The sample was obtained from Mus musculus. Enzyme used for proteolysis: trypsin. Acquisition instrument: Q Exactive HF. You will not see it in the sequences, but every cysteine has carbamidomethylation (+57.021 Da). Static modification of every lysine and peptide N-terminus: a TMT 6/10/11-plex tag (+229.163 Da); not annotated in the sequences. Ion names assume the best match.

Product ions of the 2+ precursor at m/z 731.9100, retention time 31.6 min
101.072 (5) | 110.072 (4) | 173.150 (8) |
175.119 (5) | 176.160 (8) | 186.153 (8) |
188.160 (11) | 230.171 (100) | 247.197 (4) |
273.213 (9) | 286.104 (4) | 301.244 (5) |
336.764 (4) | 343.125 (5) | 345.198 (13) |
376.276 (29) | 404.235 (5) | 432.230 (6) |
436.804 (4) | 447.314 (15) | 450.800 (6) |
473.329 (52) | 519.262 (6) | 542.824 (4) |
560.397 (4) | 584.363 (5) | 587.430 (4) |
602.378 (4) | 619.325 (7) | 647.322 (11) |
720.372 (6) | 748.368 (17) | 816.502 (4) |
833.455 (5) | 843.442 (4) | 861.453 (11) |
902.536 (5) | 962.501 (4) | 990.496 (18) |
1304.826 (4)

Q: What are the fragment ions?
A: imm. Q 101.07, whole tag 230.17, b1+ 345.20, y1+ 376.28, a2+ 404.24, b2+ 432.23, y2+ 473.33, b3+ 519.26, y3-H2O+ 584.36, y3+ 602.38, a4+ 619.33, b4+ 647.32, a5+ 720.37, b5+ 748.37, y5+ 816.50, a6+ 833.46, b6-H2O+ 843.44, b6+ 861.45, a7+ 962.50, b7+ 990.50

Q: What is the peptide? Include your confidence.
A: DSSQTLEPK - 90%

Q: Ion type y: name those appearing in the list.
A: y1, y2, y3 and y5.

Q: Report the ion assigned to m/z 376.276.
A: The signal at m/z 376.276 corresponds to y1+, namely the last residue (K), charge 1+.